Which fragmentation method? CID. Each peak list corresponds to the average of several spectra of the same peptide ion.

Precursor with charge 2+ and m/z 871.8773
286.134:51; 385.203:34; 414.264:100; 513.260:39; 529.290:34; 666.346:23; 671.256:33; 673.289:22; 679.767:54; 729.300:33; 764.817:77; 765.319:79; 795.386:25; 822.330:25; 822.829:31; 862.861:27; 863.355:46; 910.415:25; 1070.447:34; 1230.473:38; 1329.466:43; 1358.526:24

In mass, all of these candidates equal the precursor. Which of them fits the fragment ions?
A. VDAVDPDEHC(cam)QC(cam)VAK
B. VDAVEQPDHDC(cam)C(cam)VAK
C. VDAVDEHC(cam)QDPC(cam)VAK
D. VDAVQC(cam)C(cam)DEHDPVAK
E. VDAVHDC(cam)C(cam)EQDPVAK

Answer: D
Series b and y, matched ions: 8 for A, 7 for B, 7 for C, 17 for D and 10 for E.

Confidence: almost certain, 99%
Peak annotations: 414.26 y4, 529.29 y5 +D, 666.35 y6 +H, 795.39 y7 +E, 910.42 y8 +D, 1070.45 y9 +C(cam), 1230.47 y10 +C(cam), 1358.53 y11 +Q, 679.77 y11++, 729.30 y12++ +V, 764.82 y13++ +A, 822.33 y14++ +D, 286.13 b3 +VDA, 385.20 b4 +V, 513.26 b5 +Q, 673.29 b6 +C(cam), 1329.47 b11, 671.26 y11-NH3++, 862.86 prec-H2O++, 863.36 prec-NH3++, 765.32 y13++ 13C, 822.83 y14++ 13C